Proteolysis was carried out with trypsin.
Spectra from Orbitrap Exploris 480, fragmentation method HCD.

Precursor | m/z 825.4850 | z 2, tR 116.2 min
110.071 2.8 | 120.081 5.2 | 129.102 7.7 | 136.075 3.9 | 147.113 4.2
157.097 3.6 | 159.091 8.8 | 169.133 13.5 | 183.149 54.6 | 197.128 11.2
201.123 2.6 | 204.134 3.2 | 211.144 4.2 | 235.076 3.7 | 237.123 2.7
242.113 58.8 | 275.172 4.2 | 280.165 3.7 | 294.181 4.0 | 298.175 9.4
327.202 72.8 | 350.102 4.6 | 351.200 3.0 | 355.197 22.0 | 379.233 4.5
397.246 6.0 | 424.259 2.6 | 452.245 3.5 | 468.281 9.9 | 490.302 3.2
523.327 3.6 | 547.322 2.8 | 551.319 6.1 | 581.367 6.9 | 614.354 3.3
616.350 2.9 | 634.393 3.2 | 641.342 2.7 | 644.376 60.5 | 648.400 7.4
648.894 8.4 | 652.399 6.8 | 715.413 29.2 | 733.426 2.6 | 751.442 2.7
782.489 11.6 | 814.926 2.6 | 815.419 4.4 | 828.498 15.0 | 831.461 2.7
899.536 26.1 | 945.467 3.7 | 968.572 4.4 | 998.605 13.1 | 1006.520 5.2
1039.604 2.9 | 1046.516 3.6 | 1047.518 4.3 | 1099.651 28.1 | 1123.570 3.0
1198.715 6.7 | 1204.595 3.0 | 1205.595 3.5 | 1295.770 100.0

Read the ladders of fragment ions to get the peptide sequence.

For precursor m/z 825.4850 and charge 2+: neutral mass 1648.955 Da.

The y ladder begins at 19.018 (water plus a proton) and is read from the C-terminus:
y1 147.113: +128.095 = K
y2 294.181: +147.068 = F
y4 490.302: +196.121 = perhaps P + V (order unknown)
y5 547.322: +57.020 = G
y6 644.376: +97.054 = P
y7 715.413: +71.037 = A
y8 828.498: +113.085 = L/I
y9 899.536: +71.038 = A
y10 998.605: +99.069 = V
y11 1099.651: +101.046 = T
y12 1198.715: +99.064 = V
y13 1295.770: +97.055 = P
How far from the last y ion to MH+? 354.19 = a gap that this step does not resolve

In the b series, reading runs from the N-terminus and begins at a proton (1.007):
b ion 242.113: +241.106 = a gap that this step does not resolve
b ion 355.197: +113.084 = L/I
b ion 452.245: +97.048 = P
b ion 551.319: +99.074 = V

Partial sequence: (241.106 Da)LPVTVALAPG(196.121 Da)FK. L stands for leucine or isoleucine, which have the same mass.

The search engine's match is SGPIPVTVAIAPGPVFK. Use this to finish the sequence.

241.106 = SGP (calculated 241.106)
196.121 = PV (calculated 196.121)
Its calculated mass is 1648.955 Da, and the precursor gives 1648.955.

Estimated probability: 0.99
Ion assignments: 120.081 immonium F | 129.102 y1-H2O | 147.113 y1 | 169.133 internal PV-CO | 183.149 internal PI-CO | 197.128 internal PV | 201.123 internal VT | 211.144 internal PI | 242.113 b3 | 280.165 internal PVT-H2O | 294.181 y2 | 298.175 internal PVT | 327.202 a4 | 351.200 internal PGPV | 355.197 b4 | 397.246 internal PVTV | 452.245 b5 | 468.281 internal PVTVA | 490.302 y4 | 523.327 a6 | 547.322 y5 | 551.319 b6 | 581.367 internal PVTVAI | 644.376 y6 | 715.413 y7 | 733.426 b8-H2O | 828.498 y8 | 899.536 y9 | 998.605 y10 | 1099.651 y11 | 1198.715 y12 | 1295.770 y13